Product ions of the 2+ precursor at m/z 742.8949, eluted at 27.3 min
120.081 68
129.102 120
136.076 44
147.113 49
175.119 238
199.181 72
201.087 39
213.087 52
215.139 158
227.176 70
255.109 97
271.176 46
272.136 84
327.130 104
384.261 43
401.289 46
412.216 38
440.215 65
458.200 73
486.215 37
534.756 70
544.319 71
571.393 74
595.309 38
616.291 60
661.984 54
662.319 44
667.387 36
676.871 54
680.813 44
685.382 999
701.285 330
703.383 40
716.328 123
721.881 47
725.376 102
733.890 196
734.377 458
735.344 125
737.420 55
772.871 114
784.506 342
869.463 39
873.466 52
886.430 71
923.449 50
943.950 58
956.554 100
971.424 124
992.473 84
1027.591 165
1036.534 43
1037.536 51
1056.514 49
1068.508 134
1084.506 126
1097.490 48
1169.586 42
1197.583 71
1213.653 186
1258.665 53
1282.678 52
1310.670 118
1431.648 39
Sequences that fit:
* DRGEAGDNVGILLR (secure)
Modified residues: none; Explained intensity: 64%; Bonds covered: 10 of 13; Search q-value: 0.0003; Species: Cellulophaga lytica; Measured neutral mass: 1483.775 Da; Order taken from the database: G3-E4, G6-D7, N8-V9
Annotated peaks:
120.081 68 unassigned
129.102 120 unassigned
136.076 44 unassigned
147.113 49 unassigned
175.119 238 y1
199.181 72 int IL-CO
201.087 39 int EA
213.087 52 unassigned
215.139 158 unassigned
227.176 70 int IL
255.109 97 b2-NH3
271.176 46 y2-NH3
272.136 84 b2
327.130 104 unassigned
384.261 43 y3-NH3
401.289 46 y3
412.216 38 unassigned
440.215 65 unassigned
458.200 73 b4
486.215 37 b10²⁺
534.756 70 unassigned
544.319 71 unassigned
571.393 74 y5
595.309 38 unassigned
616.291 60 unassigned
661.984 54 unassigned
662.319 44 unassigned
667.387 36 unassigned
676.871 54 y13-NH3²⁺
680.813 44 unassigned
685.382 999 y13²⁺
701.285 330 b7
703.383 40 unassigned
716.328 123 unassigned
721.881 47 unassigned
725.376 102 unassigned
733.890 196 parent-H2O²⁺
734.377 458 parent-NH3²⁺
735.344 125 unassigned
737.420 55 unassigned
772.871 114 unassigned
784.506 342 y7
869.463 39 unassigned
873.466 52 unassigned
886.430 71 unassigned
923.449 50 unassigned
943.950 58 unassigned
956.554 100 y9
971.424 124 b10
992.473 84 unassigned
1027.591 165 y10
1036.534 43 unassigned
1037.536 51 unassigned
1056.514 49 a11
1068.508 134 unassigned
1084.506 126 b11
1097.490 48 unassigned
1169.586 42 a12
1197.583 71 b12
1213.653 186 y12
1258.665 53 unassigned
1282.678 52 a13
1310.670 118 b13
1431.648 39 unassigned

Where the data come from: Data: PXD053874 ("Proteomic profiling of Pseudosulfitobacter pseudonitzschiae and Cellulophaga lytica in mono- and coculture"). The study's record names Cellulophaga lytica and Pseudosulfitobacter pseudonitzschiae. Recorded for this sample: material: cells from agar colonies; medium: RMAR agar (1.2% agar). Enzyme used for proteolysis: trypsin. Fragmentation was carried out by HCD, with Orbitrap Exploris 480 as the instrument.